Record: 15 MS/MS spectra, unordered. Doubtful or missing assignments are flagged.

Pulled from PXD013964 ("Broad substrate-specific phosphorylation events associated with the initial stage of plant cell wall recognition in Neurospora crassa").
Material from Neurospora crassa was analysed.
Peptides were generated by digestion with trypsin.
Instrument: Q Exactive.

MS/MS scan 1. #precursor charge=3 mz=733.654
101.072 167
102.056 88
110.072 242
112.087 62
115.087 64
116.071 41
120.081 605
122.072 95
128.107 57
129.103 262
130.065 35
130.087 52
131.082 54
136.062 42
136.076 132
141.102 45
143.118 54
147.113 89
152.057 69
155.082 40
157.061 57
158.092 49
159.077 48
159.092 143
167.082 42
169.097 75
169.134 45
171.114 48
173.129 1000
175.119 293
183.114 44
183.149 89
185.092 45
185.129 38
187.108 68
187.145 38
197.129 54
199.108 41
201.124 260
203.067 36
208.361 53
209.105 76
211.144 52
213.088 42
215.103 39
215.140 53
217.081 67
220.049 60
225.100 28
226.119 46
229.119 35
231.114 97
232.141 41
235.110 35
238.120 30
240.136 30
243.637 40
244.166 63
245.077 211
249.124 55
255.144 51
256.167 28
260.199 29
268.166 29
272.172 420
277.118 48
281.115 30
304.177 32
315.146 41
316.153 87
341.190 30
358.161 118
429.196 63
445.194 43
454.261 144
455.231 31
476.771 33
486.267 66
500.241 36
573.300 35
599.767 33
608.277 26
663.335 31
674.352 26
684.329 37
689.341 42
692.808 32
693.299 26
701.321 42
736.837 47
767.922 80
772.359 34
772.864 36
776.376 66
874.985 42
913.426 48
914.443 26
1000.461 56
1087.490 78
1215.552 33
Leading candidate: TVDELAAWQSSHSSFNS(ph)PR
Reliability: 95%
Peak annotations:
mz,ion
173.129,a2
120.081,immonium F
272.172,y2
175.119,y1
201.124,b2
110.072,immonium H
245.077,int(DE)
101.072,immonium Q
159.092,immonium W
358.161,int(DEL)
102.056,immonium E
316.153,b3
1087.490,y10-H3PO4
187.108,int(VD-CO)
217.081,int(DE-CO)
776.376,y7-H3PO4
429.196,int(DELA)
112.087,immonium R-NH3
1000.461,y9-H3PO4
255.144,y2-NH3
158.092,y1-NH3
913.426,y8-H3PO4
736.837,y13-H3PO4^2
183.114,b2-H2O
445.194,b4
689.341,y6-H3PO4
701.321,y12-H3PO4^2
315.146,int(WQ)
215.103,int(VD)
185.129,int(LA)
772.864,y14-H3PO4^2 iso1
235.110,int(SF)
772.359,y14-H3PO4^2
1215.552,y11-H3PO4
341.190,y3-H3PO4
225.100,int(SH)
256.167,int(LAA)
608.277,y11-H3PO4^2

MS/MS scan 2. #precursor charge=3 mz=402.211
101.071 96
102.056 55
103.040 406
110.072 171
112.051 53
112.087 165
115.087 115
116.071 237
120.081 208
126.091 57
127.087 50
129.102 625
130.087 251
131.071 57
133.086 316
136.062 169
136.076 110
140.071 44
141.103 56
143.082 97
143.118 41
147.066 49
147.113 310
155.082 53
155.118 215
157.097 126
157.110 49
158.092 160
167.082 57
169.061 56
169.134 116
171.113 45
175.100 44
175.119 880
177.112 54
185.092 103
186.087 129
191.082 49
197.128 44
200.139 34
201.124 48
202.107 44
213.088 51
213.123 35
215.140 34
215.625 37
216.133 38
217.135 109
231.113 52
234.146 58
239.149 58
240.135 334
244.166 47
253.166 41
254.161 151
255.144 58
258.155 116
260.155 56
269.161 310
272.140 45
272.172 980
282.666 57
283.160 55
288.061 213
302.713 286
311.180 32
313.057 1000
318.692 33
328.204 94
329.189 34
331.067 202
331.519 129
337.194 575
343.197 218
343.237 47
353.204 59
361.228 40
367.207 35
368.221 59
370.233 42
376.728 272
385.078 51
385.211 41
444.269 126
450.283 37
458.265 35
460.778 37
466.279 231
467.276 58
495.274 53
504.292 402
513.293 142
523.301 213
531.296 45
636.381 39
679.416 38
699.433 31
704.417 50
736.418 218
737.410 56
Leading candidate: VGQT(ph)PLRTPR
Reliability: 60%
Close rivals: VGQTPLRT(ph)PR - 35%
These differ only in where the modification sits.
Peak annotations (first sequence):
mz,ion
272.172,y2
175.119,y1
129.102,a2
504.292,y9-H3PO4^2
112.087,immonium R-NH3
158.092,y1-NH3
254.161,y2-H2O
157.097,b2
101.071,immonium Q
255.144,y2-NH3
157.110,y1-H2O
370.233,y6^2
361.228,y6-H2O^2

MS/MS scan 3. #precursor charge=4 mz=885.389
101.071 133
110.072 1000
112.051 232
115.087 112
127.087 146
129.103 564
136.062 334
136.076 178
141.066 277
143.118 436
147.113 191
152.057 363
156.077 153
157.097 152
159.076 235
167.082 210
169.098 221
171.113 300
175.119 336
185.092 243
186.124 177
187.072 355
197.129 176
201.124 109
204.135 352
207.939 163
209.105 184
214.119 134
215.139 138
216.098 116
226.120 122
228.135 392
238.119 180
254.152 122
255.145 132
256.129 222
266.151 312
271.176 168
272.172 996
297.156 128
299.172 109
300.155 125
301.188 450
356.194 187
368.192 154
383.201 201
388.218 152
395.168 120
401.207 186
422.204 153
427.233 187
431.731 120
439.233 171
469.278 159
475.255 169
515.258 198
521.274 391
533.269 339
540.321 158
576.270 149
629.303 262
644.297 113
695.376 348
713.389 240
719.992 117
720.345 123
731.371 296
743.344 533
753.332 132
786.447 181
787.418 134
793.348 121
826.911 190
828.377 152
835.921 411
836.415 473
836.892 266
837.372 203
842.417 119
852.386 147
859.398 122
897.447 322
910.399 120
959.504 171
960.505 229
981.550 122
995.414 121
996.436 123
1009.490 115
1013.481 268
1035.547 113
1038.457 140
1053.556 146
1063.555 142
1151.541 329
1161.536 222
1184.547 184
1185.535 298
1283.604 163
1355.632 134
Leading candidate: ADITDQHEQTS(ph)PTELDDAHAVGNGNVNNNEPR
Reliability: 70%
Close rivals: ADITDQHEQTSPT(ph)ELDDAHAVGNGNVNNNEPR - 10%; ADITDQHEQT(ph)SPTELDDAHAVGNGNVNNNEPR - 5%
These differ only in where the modification sits.
Peak annotations (first sequence):
mz,ion
110.072,immonium H
272.172,y2
743.344,y6
228.135,int(AVG)
187.072,b2
175.119,y1
1151.541,y22-H3PO4^2
1013.481,y9
629.303,y5
159.076,a2
383.201,y3-H2O
515.258,y4
401.207,b4
1184.547,y11
1283.604,y12
1038.457,b9
101.071,immonium Q
255.145,y2-NH3
300.155,b3
996.436,y9-NH3
395.168,int(QHE)
910.399,b8
842.417,y7
644.297,b6

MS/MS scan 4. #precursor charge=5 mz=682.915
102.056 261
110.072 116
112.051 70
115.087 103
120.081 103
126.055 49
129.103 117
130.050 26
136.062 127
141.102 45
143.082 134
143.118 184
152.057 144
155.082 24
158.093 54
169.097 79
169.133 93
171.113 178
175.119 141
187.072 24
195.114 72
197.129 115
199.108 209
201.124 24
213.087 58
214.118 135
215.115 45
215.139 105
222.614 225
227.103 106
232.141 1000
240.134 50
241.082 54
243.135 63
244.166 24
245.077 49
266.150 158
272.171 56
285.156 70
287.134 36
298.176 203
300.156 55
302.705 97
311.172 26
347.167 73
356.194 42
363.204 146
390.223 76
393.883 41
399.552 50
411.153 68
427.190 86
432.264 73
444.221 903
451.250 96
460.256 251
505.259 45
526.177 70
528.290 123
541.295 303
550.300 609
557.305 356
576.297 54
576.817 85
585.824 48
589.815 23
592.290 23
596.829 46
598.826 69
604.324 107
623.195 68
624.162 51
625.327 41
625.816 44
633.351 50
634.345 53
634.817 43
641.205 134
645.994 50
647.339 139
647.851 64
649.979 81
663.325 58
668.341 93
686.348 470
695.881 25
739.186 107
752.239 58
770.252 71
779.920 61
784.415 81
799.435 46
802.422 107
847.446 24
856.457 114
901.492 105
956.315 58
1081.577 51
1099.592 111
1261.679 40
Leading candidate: TPVPVAQHAPTPPPPAPES(ph)DDDEEGIEIPDGR
Reliability: 98%
Peak annotations:
mz,ion
232.141,y2
444.221,y4
550.300,b11^2
686.348,y6
557.305,y5
541.295,b11-H2O^2
102.056,immonium E
460.256,int(PPPPA)
222.614,y4^2
199.108,b2
298.176,b3
171.113,a2
266.150,int(PPA)
363.204,int(PPPA)
175.119,y1
110.072,immonium H
197.129,int(PV)
856.457,y8
1099.592,b11
604.324,int(PVAQHA)
739.186,int(PES(ph)DDD)
227.103,int(PE)
901.492,b9
215.139,int(IE-CO)
451.250,b9^2
169.133,int(PV-CO)
668.341,y6-H2O
427.190,y4-NH3
169.097,int(AP)
347.167,y3
195.114,int(PP)
598.826,b12^2
243.135,int(IE)
779.920,b16^2
213.087,int(PD)
663.325,precursor-H3PO4^5
300.156,int(EGI)
158.093,y1-NH3
1081.577,b11-H2O
245.077,int(DE)
799.435,y7
141.102,int(AP-CO)
215.115,y2-NH3
695.881,b14^2
187.072,int(EG)
589.815,b12-H2O^2

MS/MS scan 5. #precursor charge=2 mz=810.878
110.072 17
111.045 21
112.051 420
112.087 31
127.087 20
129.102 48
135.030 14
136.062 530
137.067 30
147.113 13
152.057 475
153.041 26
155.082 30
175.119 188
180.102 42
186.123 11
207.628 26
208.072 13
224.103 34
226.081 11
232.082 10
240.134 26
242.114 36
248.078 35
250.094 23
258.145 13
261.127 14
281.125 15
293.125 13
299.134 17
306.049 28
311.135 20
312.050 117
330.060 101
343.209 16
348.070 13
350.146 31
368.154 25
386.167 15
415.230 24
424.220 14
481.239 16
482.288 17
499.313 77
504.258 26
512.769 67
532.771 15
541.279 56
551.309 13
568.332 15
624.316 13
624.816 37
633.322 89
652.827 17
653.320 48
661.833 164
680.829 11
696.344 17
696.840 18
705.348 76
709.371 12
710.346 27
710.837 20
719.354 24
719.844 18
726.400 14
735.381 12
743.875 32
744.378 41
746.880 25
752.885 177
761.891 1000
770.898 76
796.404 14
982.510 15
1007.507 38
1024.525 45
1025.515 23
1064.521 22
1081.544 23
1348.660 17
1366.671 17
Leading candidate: LSGPSGPGGSSAS(ph)PARR
Reliability: 95%
Peak annotations:
mz,ion
761.891,precursor-H3PO4^2
175.119,y1
661.833,y15-H3PO4^2
633.322,y14-H3PO4^2
499.313,y4
705.348,y16-H3PO4^2
512.769,y11-H3PO4^2
541.279,y12-H3PO4^2
653.320,b8
1024.525,y11-H3PO4
242.114,int(SGP)
224.103,int(SGP-H2O)
112.087,immonium R-NH3
710.346,b9
240.134,b3-H2O
1081.544,y12-H3PO4
482.288,y4-NH3
1348.660,b16-H3PO4
299.134,int(GPSG)
481.239,b6-H2O
386.167,int(PGGSS)
568.332,y5-H3PO4
726.400,y7-H3PO4
424.220,b5-H2O
258.145,b3

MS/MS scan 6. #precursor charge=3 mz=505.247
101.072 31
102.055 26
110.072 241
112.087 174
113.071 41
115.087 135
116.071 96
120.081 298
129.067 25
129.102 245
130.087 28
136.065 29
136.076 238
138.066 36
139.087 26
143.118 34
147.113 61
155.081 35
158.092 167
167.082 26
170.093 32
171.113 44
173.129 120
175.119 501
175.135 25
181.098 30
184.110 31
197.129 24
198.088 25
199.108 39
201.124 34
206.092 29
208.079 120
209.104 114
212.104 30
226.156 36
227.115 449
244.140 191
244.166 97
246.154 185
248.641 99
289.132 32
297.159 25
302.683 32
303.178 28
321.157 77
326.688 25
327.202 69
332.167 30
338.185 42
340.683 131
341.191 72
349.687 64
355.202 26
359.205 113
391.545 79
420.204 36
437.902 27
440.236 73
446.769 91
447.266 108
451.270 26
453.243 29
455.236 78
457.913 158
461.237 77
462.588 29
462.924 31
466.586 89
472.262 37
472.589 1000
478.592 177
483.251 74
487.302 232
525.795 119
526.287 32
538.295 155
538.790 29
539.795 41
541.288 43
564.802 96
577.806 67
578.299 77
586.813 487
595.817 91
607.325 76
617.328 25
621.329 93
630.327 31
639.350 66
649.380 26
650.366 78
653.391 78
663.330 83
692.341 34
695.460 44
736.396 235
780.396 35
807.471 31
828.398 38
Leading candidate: SRPNS(ph)RPTSIYR
Reliability: 99%
Peak annotations:
mz,ion
472.589,precursor-H3PO4^3
175.119,y1
586.813,y10-H3PO4^2
227.115,b2-NH3
136.076,immonium Y
736.396,y6
244.140,b2
112.087,immonium R-NH3
158.092,y1-NH3
538.295,y4
340.683,b6-H3PO4^2
173.129,int(SI-CO)
621.329,y5-H2O
455.236,b4
321.157,y2-NH3
483.251,b9-H3PO4^2
341.191,b3
639.350,y5
171.113,int(PT-CO)
338.185,y2
539.795,b10-H3PO4^2
199.108,int(PT)
201.124,int(SI)
184.110,int(PN-CO)
212.104,int(PN)
181.098,int(PT-H2O)
451.270,y3

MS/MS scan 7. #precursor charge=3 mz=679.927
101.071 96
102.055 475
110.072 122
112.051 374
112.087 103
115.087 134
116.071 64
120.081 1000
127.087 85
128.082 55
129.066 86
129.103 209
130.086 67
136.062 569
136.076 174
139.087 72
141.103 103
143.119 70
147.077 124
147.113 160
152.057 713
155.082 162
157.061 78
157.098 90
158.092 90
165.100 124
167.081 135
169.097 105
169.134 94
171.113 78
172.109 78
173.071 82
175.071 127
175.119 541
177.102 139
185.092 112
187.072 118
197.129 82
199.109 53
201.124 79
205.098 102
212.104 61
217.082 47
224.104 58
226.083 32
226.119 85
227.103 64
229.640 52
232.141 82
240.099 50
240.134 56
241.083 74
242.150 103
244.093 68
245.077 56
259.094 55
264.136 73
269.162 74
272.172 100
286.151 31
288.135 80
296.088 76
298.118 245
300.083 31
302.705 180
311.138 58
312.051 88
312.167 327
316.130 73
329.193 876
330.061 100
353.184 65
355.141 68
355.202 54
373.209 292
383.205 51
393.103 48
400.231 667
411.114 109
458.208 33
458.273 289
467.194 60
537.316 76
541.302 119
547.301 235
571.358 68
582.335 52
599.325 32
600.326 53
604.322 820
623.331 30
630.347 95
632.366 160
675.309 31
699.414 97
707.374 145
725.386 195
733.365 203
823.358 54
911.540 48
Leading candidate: SSSGPSFES(ph)DDEEGFAPGR
Reliability: 45%
Close rivals: SSSGPS(ph)FESDDEEGFAPGR - 25%; SSS(ph)GPSFESDDEEGFAPGR - 10%; something else - 20%
These differ only in where the modification sits.
Peak annotations (first sequence):
mz,ion
120.081,immonium F
329.193,y3
604.322,y6
400.231,y4
175.119,y1
102.055,immonium E
312.167,y3-NH3
547.301,y5
733.365,y7
175.071,b2
147.077,a2
165.100,y3^2
112.087,immonium R-NH3
158.092,y1-NH3
226.119,int(APG)
232.141,y2
157.061,b2-H2O
244.093,b3-H2O
383.205,y4-NH3

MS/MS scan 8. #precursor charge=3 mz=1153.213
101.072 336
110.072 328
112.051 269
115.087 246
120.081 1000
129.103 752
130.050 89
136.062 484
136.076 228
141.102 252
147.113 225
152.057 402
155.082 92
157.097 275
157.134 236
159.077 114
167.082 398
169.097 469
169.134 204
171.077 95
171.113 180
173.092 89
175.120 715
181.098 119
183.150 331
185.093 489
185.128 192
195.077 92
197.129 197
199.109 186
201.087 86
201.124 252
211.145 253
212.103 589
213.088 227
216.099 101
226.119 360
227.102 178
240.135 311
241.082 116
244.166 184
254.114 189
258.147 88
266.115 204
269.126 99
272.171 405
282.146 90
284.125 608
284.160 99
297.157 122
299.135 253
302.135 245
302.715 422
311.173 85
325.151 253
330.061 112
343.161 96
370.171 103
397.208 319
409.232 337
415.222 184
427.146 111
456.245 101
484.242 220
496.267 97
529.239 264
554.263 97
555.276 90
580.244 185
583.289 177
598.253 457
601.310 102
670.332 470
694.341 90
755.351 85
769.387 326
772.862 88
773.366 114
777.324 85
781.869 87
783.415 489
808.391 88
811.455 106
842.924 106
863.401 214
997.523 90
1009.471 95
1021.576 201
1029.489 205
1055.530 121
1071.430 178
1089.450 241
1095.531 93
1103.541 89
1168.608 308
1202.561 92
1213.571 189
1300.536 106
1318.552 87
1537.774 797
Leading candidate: ERQDS(ph)PIGGSPNPSSALFPSNAGNTILSSSPHR
Reliability: 90%
Close rivals: ERQDSPIGGS(ph)PNPSSALFPSNAGNTILSSSPHR - 10%
These differ only in where the modification sits.
Peak annotations (first sequence):
mz,ion
120.081,immonium F
1537.774,y15
175.120,y1
783.415,y7
670.332,y6
598.253,b5-H3PO4
409.232,y3
101.072,immonium Q
110.072,immonium H
769.387,y15^2
1168.608,y11
529.239,b4
299.135,int(SPN)
1089.450,b10-H2O
583.289,y5
842.924,y16^2
1300.536,b12-H2O
370.171,int(PSNA)
456.245,int(PSSAL)
269.126,b2-NH3
554.263,int(PNPSSA)
496.267,y4
343.161,int(PSSA)
1009.471,b19^2
808.391,b7-H3PO4
781.869,b16-H3PO4^2
1318.552,b12

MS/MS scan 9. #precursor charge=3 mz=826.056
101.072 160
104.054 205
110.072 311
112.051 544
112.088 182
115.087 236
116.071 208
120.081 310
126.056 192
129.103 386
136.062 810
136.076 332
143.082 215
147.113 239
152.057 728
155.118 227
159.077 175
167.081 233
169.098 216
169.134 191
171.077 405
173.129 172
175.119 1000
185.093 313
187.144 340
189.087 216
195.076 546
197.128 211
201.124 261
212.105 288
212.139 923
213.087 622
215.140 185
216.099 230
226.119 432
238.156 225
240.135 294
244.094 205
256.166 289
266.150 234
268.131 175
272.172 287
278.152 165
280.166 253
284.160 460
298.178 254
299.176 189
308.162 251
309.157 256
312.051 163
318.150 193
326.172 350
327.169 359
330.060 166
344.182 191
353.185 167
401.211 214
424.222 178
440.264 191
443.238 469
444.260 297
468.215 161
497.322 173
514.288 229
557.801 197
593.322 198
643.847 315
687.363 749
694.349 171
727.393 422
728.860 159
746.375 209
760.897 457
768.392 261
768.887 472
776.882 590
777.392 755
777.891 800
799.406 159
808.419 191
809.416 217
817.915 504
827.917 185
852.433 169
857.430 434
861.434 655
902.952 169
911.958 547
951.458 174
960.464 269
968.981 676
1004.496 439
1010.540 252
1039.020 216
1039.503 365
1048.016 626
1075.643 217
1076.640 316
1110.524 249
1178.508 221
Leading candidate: TS(ph)ISANTSNFSTASPATASRPATR
Reliability: 45%
Close rivals: T(ph)SISANTSNFSTASPATASRPATR - 45%; TSIS(ph)ANTSNFSTASPATASRPATR - 5%
These differ only in where the modification sits.
Peak annotations (first sequence):
mz,ion
175.119,y1
687.363,y14^2
968.981,y19^2
861.434,y17^2
1048.016,y21^2
911.958,y18^2
817.915,y16^2
284.160,b3-H3PO4
760.897,y15^2
1004.496,y20^2
171.077,b2-H3PO4
1039.503,y21-NH3^2
327.169,int(ASPA)
643.847,y13^2
120.081,immonium F
444.260,y4
960.464,y19-NH3^2
1010.540,y10-NH3
514.288,y10^2
593.322,y12^2
557.801,y11^2
112.088,immonium R-NH3
902.952,y18-H2O^2
852.433,y17-H2O^2

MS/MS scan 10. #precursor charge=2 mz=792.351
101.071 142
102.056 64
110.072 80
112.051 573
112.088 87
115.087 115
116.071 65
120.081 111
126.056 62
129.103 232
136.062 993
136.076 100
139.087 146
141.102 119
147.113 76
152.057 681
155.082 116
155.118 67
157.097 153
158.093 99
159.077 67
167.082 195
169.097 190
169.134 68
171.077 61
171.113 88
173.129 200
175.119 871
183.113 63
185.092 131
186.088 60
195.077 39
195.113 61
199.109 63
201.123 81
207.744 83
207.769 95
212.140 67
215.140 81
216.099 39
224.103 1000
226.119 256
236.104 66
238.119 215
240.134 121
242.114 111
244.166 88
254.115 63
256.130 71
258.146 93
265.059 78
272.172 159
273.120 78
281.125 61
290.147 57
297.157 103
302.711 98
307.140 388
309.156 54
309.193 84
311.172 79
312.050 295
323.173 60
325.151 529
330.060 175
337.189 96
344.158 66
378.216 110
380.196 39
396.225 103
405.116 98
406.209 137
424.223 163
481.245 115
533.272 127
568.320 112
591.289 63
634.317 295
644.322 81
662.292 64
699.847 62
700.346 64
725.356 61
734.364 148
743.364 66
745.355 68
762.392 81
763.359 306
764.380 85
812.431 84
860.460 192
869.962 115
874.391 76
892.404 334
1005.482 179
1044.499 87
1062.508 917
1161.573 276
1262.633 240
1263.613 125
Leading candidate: SPGT(ph)VGLEETGSVDR
Reliability: 50%
Close rivals: S(ph)PGTVGLEETGSVDR - 50%
These differ only in where the modification sits.
Peak annotations (first sequence):
mz,ion
224.103,b3-H2O
1062.508,y10
175.119,y1
325.151,b4-H3PO4
892.404,y8
763.359,y7
634.317,y6
1161.573,y11
167.082,b2-H2O
1005.482,y9
424.223,b5-H3PO4
157.097,a2
185.092,b2
533.272,y5
481.245,b6-H3PO4
242.114,b3
158.093,y1-NH3
405.116,b4-H2O
112.088,immonium R-NH3
1044.499,y10-H2O
273.120,y2-NH3
874.391,y8-H2O
745.355,y7-H2O
743.364,precursor-H3PO4^2
102.056,immonium E
700.346,y14-H3PO4^2 iso1
699.847,y14-H3PO4^2
290.147,y2

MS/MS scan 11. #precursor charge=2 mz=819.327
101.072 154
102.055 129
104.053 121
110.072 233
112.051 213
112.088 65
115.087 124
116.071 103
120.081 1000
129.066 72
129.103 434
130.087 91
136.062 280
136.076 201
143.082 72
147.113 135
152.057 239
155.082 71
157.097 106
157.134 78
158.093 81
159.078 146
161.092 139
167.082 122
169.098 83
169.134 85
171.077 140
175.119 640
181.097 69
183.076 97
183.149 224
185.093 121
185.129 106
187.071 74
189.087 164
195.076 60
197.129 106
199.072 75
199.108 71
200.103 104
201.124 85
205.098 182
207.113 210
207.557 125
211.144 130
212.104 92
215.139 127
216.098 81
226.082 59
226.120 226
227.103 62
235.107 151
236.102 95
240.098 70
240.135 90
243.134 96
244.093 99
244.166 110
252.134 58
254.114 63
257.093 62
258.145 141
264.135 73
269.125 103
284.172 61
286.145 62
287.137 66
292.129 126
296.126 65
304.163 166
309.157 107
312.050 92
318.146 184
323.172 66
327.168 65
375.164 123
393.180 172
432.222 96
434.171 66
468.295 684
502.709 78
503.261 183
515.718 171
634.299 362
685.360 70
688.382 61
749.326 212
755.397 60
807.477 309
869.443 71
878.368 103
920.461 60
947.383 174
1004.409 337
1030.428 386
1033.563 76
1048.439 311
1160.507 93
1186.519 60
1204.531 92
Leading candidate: TSFGVTS(ph)EDMAQER
Reliability: 90%
Close rivals: TSFGVT(ph)SEDMAQER - 5%
These differ only in where the modification sits.
Peak annotations (first sequence):
mz,ion
120.081,immonium F
175.119,y1
634.299,y5
1048.439,y9-H3PO4
749.326,y6
318.146,b3-H2O
503.261,y4
947.383,y8-H3PO4
393.180,b4
304.163,y2
189.087,b2
101.072,immonium Q
258.145,int(GVT)
171.077,b2-H2O
161.092,a2
102.055,immonium E
292.129,int(SFG)
375.164,b4-H2O
104.053,immonium M
878.368,y7
432.222,y3
1204.531,y11-H3PO4
240.135,int(GVT-H2O)
158.093,y1-NH3
287.137,y2-NH3
112.088,immonium R-NH3

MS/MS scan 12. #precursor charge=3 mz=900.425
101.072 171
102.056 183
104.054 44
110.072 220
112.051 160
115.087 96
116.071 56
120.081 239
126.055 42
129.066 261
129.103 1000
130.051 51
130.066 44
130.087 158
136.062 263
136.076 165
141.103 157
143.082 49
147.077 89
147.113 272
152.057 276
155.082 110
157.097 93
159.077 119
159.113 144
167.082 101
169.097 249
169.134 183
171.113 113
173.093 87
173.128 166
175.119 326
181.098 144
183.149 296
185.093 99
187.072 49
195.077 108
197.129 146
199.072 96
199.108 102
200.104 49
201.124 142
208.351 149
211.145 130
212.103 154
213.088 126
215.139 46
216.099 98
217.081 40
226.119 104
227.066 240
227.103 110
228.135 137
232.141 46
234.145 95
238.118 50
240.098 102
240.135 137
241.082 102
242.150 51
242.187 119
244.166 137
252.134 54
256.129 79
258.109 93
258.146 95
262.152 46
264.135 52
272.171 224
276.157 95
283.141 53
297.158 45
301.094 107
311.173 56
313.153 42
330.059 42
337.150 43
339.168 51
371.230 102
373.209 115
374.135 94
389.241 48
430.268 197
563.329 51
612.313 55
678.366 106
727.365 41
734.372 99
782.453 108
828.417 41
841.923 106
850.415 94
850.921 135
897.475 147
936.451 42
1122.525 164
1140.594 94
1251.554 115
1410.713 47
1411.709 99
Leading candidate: LKELGTNATET(ph)PIEGEEESTTLEK
Reliability: 75%
Close rivals: LKELGTNAT(ph)ETPIEGEEESTTLEK - 10%; LKELGT(ph)NATETPIEGEEESTTLEK - 5%
These differ only in where the modification sits.
Peak annotations (first sequence):
mz,ion
129.103,y1-H2O
147.113,y1
102.056,immonium E
1122.525,y10
130.087,y1-NH3
242.187,b2
1251.554,y11
678.366,y6
371.230,b3
276.157,y2
234.145,b4-NH3^2
258.146,y2-H2O
1140.594,b11-H3PO4
389.241,y3
130.066,y2-NH3^2
936.451,y8

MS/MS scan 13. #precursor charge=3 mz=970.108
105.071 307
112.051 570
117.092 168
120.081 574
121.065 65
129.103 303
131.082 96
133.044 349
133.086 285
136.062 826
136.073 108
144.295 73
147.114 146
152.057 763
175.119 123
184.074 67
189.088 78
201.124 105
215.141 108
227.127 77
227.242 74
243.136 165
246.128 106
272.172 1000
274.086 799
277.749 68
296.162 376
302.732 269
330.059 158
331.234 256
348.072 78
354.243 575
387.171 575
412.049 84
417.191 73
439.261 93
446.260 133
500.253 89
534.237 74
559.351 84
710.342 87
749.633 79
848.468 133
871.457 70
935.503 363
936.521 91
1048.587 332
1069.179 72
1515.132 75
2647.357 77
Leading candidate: (ac)-AC(cam)IIDKFS(ph)DDESDLELSTSTLDALK
Reliability: 60%
Close rivals: (ac)-AC(cam)IIDKFSDDES(ph)DLELSTSTLDALK - 25%
These differ only in where the modification sits.
Peak annotations (first sequence):
mz,ion
274.086,b2
387.171,b3
120.081,immonium F
935.503,y9
133.044,immonium C(cam)
1048.587,y10
129.103,y1-H2O
331.234,y3
147.114,y1
446.260,y4
848.468,y8
500.253,b4
559.351,y5

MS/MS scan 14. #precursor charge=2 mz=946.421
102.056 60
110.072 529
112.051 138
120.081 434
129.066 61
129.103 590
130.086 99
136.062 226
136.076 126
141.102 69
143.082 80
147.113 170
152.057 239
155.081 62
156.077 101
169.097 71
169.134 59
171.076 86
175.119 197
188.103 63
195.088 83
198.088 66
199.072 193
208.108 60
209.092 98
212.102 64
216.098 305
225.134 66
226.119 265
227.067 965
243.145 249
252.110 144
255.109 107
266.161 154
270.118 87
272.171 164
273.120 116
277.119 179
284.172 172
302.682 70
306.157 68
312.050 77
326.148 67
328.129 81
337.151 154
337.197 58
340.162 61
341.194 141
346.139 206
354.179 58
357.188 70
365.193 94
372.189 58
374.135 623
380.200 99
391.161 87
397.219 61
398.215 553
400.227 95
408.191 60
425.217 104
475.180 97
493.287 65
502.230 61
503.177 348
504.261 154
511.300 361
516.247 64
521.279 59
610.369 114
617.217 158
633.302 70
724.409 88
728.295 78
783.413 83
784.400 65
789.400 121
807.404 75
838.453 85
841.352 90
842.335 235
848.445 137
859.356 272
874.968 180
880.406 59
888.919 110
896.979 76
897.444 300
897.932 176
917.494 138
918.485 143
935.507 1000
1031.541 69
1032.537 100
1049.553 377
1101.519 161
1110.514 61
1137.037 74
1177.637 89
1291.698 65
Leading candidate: (ac)-S(ph)DFENKNPNNVLGGHK
Reliability: 99%
Peak annotations:
mz,ion
935.507,y9
227.067,b2-H3PO4
374.135,b3-H3PO4
129.103,y1-H2O
398.215,y4
110.072,immonium H
120.081,immonium F
1049.553,y10
511.300,y5
503.177,b4-H3PO4
859.356,b7-H3PO4
243.145,int(NK)
277.119,int(FE)
284.172,y2
147.113,y1
617.217,b5-H3PO4
266.161,y2-H2O
252.110,int(GGH)
918.485,y9-NH3
341.194,y3
610.369,y6
425.217,int(PNNV)
130.086,y1-NH3
365.193,int(LGGH)
1177.637,y11
724.409,y7
391.161,int(FEN)
838.453,y8
195.088,int(GH)
357.188,int(NKN)
326.148,int(NPN)
784.400,y14^2
1291.698,y12
212.102,int(NP)
102.056,immonium E
372.189,int(ENK)
354.179,int(ENK-H2O)

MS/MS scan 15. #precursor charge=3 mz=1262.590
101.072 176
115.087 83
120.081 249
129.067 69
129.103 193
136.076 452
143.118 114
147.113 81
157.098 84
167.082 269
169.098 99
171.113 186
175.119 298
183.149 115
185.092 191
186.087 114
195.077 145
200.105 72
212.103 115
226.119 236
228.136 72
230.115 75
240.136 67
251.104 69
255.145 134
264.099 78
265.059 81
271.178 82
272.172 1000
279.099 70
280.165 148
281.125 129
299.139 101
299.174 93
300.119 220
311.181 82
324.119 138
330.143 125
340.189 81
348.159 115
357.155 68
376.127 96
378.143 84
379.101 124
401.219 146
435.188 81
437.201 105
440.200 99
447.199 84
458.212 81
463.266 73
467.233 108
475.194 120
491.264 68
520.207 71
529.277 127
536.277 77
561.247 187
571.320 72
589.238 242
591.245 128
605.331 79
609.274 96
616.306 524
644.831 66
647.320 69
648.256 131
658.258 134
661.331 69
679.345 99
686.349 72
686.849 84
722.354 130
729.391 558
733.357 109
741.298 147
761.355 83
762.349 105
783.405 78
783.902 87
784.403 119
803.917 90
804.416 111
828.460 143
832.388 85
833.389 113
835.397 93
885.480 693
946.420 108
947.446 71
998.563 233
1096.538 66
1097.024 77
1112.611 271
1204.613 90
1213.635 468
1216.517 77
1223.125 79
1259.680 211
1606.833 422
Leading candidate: NPS(ph)PLSTPQMTPSDYGAGLGQPSYFNLGVLSQEPR
Reliability: 90%
Peak annotations:
mz,ion
272.172,y2
885.480,y8
729.391,y6
616.306,y5
136.076,immonium Y
1606.833,y14
175.119,y1
1112.611,y10
167.082,int(PS-H2O)
120.081,immonium F
589.238,b5
226.119,int(PQ)
998.563,y9
300.119,int(PSD)
1259.680,y11
129.103,int(GV-CO)
185.092,int(PS)
561.247,a5
171.113,int(GL)
101.072,immonium Q
401.219,y3
195.077,b2-NH3
828.460,y7
658.258,b6-H2O
255.145,y2-NH3
722.354,int(PSYFNL)
281.125,b3-H3PO4
591.245,int(PSDYGA)
529.277,y4
330.143,int(PSY-H2O)
379.101,b3
475.194,int(PS(ph)PL)
212.103,b2
348.159,int(PSY)
143.118,int(GL-CO)
186.087,int(GQ)
804.416,y14^2 iso1
679.345,b7-H3PO4
299.174,int(LGQ)
803.917,y14^2
157.098,int(GV)
378.143,int(S(ph)PL)
265.059,int(PS(ph))
1216.517,b11-H2O
228.136,int(NL)
520.207,int(PSDYG)
279.099,int(DY)
129.067,int(GA)
251.104,int(SY)
491.264,b5-H3PO4